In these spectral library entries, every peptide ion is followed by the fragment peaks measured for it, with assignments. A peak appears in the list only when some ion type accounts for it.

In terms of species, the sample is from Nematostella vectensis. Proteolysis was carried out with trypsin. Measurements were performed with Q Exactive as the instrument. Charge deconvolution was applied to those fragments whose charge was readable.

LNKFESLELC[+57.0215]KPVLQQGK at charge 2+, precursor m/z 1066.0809
204.134=1.9 (y2);
228.134=1.8 (b2);
314.182=2.0 (y3-H2O);
315.165=4.1 (y3-NH3);
332.193=5.0 (y3);
339.203=1.4 (b3-NH3);
356.228=3.3 (b3);
442.242=1.8 (y4-H2O);
443.223=3.8 (y4-NH3);
460.251=3.9 (y4);
485.289=2.0 (b4-H2O);
503.297=6.4 (b4);
573.337=7.2 (y5);
632.340=5.7 (b5);
719.372=2.2 (b6);
752.429=1.5 (y7-NH3);
769.456=20.3 (y7);
832.460=3.7 (b7);
897.553=5.6 (y8);
943.493=2.2 (b8-H2O);
961.496=4.8 (b8);
1040.559=2.2 (y9-NH3);
1074.586=3.9 (b9);
1170.668=9.4 (y10);
1234.621=2.6 (b10);
1299.710=10.0 (y11);
1362.712=6.2 (b11);
1499.824=8.6 (y13);
1558.835=2.9 (b13);
1628.860=7.5 (y14);
1671.913=3.0 (b14);
1775.932=4.6 (y15);
1799.982=3.4 (b15);
1904.030=7.2 (y16);
1928.031=3.3 (b16);
2018.073=2.2 (y17);
2131.159=100.0 (prec)
Confidence in the match: almost certain

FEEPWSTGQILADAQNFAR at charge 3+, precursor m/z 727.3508
159.092=12.1 (imm(W));
175.119=13.2 (y1);
186.089=7.6 (internal-GQ);
246.156=6.3 (y2);
249.123=19.1 (a2);
256.145=8.6 (internal-PW-CO);
277.118=25.6 (b2);
284.140=13.0 (internal-PW);
287.135=5.0 (internal-TGQ);
374.166=5.5 (internal-STGQ);
406.163=10.5 (b3);
507.267=15.3 (y4);
635.322=22.4 (y5);
657.297=14.1 (internal-PWSTGQ);
706.362=45.5 (y6);
821.389=69.0 (y7);
877.371=8.6 (b7);
892.425=100.0 (y8);
1005.511=59.8 (y9);
1062.447=28.6 (b9);
1175.539=14.5 (b10)
Confidence in the match: almost certain

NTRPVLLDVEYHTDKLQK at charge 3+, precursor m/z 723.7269
257.160=1.3 (y2-H2O);
258.144=2.2 (y2-NH3);
275.170=1.4 (y2);
388.254=1.1 (y3);
455.261=1.4 (b8++);
516.348=2.4 (y4);
568.319=2.6 (b5);
681.401=3.0 (b6);
719.381=8.0 (b12++);
732.425=6.4 (y6);
794.491=2.1 (b7);
851.472=1.9 (y7-H2O);
869.482=7.0 (y7);
899.497=1.1 (y15++);
909.515=16.8 (b8);
1008.581=1.8 (b9);
1014.535=1.7 (y8-H2O);
1032.546=7.1 (y8);
1137.627=8.7 (b10);
1242.640=1.1 (y10-H2O);
1260.653=5.2 (y10);
1300.685=6.1 (b11);
1538.800=1.6 (b13);
1653.821=5.3 (b14);
1781.919=3.9 (b15);
1876.987=8.3 (b16-H2O);
1894.991=4.9 (b16);
2023.052=6.7 (b17);
2169.160=100.0 (prec)
Confidence in the match: almost certain

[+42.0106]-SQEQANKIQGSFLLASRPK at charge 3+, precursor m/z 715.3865
240.098=41.2 (b2-H2O);
241.081=5.9 (b2-NH3);
244.167=17.1 (y2);
258.109=21.0 (b2);
369.140=4.1 (b3-H2O);
387.152=13.1 (b3);
487.300=19.1 (y4);
515.207=4.3 (b4);
535.266=11.4 (b9++);
538.316=4.4 (y10++);
558.337=80.9 (y5);
586.247=13.3 (b5);
671.421=100.0 (y6);
671.828=4.7 (b12-H2O++);
672.322=10.8 (b12-NH3++);
784.502=44.6 (y7);
828.383=5.2 (b7);
931.570=13.2 (y8);
935.521=4.2 (y17-NH3++);
941.470=33.8 (b8);
1018.599=5.7 (y9);
1069.526=4.6 (b9);
1075.636=18.0 (y10);
1126.548=14.7 (b10);
1195.573=18.8 (b11-H2O);
1203.687=12.0 (y11);
1629.933=26.1 (y15);
1740.971=27.3 (y16-NH3);
1887.044=38.9 (y17);
2144.139=43.4 (prec)
Confidence in the match: almost certain